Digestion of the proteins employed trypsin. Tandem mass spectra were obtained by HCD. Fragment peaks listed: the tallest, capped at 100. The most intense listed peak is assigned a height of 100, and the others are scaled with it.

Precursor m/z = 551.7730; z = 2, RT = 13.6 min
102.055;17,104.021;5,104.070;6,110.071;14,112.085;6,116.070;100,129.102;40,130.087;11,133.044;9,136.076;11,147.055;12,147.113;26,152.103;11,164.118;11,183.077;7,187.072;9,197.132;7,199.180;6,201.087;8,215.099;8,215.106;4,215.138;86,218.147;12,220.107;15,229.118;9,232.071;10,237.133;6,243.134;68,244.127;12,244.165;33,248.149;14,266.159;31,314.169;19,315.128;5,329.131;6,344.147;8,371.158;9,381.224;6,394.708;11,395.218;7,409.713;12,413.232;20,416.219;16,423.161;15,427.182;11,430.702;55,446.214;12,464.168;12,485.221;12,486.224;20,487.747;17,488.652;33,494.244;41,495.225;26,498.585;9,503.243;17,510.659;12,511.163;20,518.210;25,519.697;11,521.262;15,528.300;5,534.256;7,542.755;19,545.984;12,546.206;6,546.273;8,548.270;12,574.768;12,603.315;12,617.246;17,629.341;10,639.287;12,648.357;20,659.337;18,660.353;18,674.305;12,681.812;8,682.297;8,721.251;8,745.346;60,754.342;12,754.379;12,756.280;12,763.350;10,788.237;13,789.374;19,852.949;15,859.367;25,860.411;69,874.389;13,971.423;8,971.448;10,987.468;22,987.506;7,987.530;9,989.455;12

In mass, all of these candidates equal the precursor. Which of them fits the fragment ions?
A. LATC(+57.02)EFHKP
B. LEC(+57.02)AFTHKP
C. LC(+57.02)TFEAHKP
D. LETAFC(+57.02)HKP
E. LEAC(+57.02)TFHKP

E.

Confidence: secure
Annotated peaks:
y1 116.070
y2 244.165
y3 381.224
y4 528.300
y5 629.341
y6 789.374
y7 860.411
y7 2+ 430.702
y8 989.455
y8 2+ 495.225
b2 243.134
b3 314.169
b7 859.367
b8 987.468
b8 2+ 494.244
y8-H2O 971.448
y8-H2O 2+ 486.224
a2 215.138
int FHK 413.232
E immonium 102.055
H immonium 110.071
C(cam) immonium 133.044